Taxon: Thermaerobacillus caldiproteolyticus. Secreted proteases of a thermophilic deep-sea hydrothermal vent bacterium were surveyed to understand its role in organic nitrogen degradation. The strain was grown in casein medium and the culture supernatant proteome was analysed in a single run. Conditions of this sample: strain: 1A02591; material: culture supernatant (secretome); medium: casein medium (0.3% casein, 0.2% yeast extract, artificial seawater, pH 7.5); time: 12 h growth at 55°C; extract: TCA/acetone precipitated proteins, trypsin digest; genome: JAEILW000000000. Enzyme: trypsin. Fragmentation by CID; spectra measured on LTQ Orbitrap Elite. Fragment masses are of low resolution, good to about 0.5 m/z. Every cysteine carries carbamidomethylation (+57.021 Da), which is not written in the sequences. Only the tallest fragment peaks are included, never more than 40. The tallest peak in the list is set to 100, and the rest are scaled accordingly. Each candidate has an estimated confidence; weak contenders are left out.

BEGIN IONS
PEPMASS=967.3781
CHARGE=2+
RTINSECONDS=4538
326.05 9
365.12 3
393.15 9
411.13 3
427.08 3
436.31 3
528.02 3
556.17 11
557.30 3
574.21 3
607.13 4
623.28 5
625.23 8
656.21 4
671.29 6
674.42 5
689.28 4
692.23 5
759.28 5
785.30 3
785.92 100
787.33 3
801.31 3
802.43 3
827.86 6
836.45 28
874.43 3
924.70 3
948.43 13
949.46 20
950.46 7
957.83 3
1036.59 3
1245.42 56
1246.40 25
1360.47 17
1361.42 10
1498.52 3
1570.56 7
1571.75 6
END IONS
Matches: {"DFTPLDPNCDCYTCR": "99%"}
Elemental formula: C79H116N22O29S3
Calculated mass: 1932.7441 Da
Error: -1.3 ppm
Matched intensity: 71%
Backbone bonds with an ion: 7 of 14
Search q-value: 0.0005
Order not fixed by the main ion series: D1-F2, P4-L5, P7-C9, C11-Y12, T13-R15
Fragment annotation: 436.31 -> y3, 759.28 -> y5, 874.43 -> y6, 1245.42 -> y9, 623.28 -> y9(2+), 1360.47 -> y10, 1570.56 -> y12, 785.92 -> y12(2+), 836.45 -> y13(2+), 574.21 -> b5, 689.28 -> b6, 1498.52 -> b12, 556.17 -> b5-H2O, 671.29 -> b6-H2O, 557.30 -> b5-H2O+i, 1246.40 -> y9+i, 1361.42 -> y10+i, 1571.75 -> y12+i